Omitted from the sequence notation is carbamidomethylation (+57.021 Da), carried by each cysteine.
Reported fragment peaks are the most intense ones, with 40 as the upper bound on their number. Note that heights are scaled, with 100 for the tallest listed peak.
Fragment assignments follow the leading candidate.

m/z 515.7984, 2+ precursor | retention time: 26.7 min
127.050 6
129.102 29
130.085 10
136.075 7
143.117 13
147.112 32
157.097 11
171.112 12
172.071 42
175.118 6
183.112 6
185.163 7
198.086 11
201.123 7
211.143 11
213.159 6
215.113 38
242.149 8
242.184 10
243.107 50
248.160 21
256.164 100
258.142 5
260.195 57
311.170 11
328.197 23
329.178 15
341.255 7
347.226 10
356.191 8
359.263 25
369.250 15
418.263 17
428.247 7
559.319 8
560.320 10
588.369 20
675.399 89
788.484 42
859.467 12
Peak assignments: y1 147.112 | y2 248.160 | y3 347.226 | y4 418.263 | y6 588.369 | y7 675.399 | y8 788.484 | b3 172.071 | b4 243.107 | b5 356.191 | y1-H2O 129.102 | y1-NH3 130.085 | a4 215.113 | a5 328.197 | internal-AV-CO 143.117 | internal-AV 171.112 | internal-LS-H2O 183.112 | internal-LS 201.123 | internal-GAL 242.149 | internal-SAV 258.142 | internal-GALS 329.178
Proposed peptide: GGGALSAVAVTK
Match confidence: 99%
Modified residues: none; Theoretical neutral mass: 1029.5819 Da; Error: +0.4 ppm; Matched intensity: 60%; Species: Caenorhabditis elegans; Stretches of unproven order: A7-V8

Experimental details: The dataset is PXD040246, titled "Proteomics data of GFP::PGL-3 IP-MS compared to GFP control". Source species: Caenorhabditis elegans. Sample conditions: material: embryos; treatment: heat stress (26 °C); extract: GFP-Trap immunoprecipitation. Enzymatic digestion was performed using trypsin. Spectra were acquired by HCD fragmentation; the instrument was Orbitrap Exploris 480.